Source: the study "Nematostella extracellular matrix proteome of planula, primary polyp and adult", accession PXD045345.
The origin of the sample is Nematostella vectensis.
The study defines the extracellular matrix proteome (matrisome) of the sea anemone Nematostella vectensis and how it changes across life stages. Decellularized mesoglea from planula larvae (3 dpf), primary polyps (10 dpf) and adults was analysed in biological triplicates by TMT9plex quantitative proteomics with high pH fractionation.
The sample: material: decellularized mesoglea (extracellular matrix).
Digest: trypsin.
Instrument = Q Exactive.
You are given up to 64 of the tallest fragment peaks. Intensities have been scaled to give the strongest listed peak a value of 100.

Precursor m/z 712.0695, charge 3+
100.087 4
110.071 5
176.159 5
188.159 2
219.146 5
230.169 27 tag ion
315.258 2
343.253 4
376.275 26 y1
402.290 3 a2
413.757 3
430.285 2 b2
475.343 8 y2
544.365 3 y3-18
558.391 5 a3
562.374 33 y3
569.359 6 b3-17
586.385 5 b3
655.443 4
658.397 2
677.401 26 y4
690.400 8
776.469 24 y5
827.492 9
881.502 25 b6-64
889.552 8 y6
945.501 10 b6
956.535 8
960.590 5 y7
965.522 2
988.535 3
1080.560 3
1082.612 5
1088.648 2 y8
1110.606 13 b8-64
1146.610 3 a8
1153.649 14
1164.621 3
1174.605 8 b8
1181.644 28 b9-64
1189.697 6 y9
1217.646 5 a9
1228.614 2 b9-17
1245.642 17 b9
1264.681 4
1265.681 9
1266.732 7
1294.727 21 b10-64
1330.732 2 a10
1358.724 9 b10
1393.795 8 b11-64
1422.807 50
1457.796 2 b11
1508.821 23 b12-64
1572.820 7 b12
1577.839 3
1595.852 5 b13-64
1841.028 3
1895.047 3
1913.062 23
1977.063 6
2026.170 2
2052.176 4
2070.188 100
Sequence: [TMT6plex]-SIRPM[Oxidation]DTQAIVDSVK[TMT6plex]
Certainty: almost certain, 99%
PTMs: a TMT 6/10/11-plex tag on the N-terminus, oxidation on M5 and a TMT 6/10/11-plex tag on K15 | Chemical formula: C86[13C]8H162N22[15N]2O29S | Calculated mass: 2133.1869 Da | Source protein: Pyruvate dehydrogenase E1 component subunit beta (NEMVEDRAFT_v1g236978, A7S6S9) | Protein's organism: Nematostella vectensis | Stretches of unproven order: S1-I2, P4-D6